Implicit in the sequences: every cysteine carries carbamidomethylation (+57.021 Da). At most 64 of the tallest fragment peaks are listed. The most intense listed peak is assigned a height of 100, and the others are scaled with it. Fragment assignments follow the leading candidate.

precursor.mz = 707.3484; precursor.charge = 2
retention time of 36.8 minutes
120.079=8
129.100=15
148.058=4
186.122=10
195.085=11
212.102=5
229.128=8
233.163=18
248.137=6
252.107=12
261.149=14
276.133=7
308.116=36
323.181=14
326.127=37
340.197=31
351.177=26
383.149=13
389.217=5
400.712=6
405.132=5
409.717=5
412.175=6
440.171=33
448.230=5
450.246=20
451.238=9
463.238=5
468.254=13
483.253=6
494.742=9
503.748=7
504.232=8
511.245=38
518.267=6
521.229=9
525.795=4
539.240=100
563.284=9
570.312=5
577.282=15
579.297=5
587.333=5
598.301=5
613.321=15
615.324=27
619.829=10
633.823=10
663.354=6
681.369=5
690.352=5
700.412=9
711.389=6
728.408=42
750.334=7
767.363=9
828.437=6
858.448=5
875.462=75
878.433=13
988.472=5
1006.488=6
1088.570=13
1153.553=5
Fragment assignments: 148.058 [y1 +E], 875.462 [y8], 1088.570 [y11 +GGV], 613.321 [y12 2+ +H], 326.127 [b3 +GMH], 383.149 [b4 +G], 440.171 [b5 +G], 539.240 [b6 +V], 750.334 [b9 +PGG], 878.433 [b10 +K], 1006.488 [b11 +Q], 503.748 [b11 2+], 1153.553 [b12 +F], 577.282 [b12 2+], 633.823 [b13 2+ +I], 518.267 [y4-H2O], 308.116 [b3-H2O], 521.229 [b6-H2O], 988.472 [b11-H2O], 494.742 [b11-H2O 2+], 412.175 [a5], 511.245 [a6], 186.122 [internal-GK], 195.085 [internal-HG], 212.102 [internal-PGG], 248.137 [internal-QF-CO], 252.107 [internal-HGG], 276.133 [internal-QF], 340.197 [internal-PGGK], 351.177 [internal-HGGV], 389.217 [internal-QFI], 468.254 [internal-PGGKQ], 615.324 [internal-PGGKQF], 120.079 [imm(F)]
Suggested sequence: GMHGGVPGGKQFIE
How sure: near certain
Molecular formula: C62H96N18O18S
Calculated mass: 1412.6871 Da
Intensity explained: 70%
Organism: Homo sapiens
Neutral mass: 1412.682 Da

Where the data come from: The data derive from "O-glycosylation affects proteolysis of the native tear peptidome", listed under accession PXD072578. The biological material was derived from Homo sapiens. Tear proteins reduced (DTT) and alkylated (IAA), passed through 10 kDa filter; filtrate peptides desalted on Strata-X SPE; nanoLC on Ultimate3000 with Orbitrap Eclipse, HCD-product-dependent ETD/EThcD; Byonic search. Conditions of this sample: material: tear fluid; extract: endogenous peptides (10 kDa filtrate). The peptides were analyzed without enzymatic digestion. Spectra were recorded on Orbitrap Eclipse using HCD fragmentation.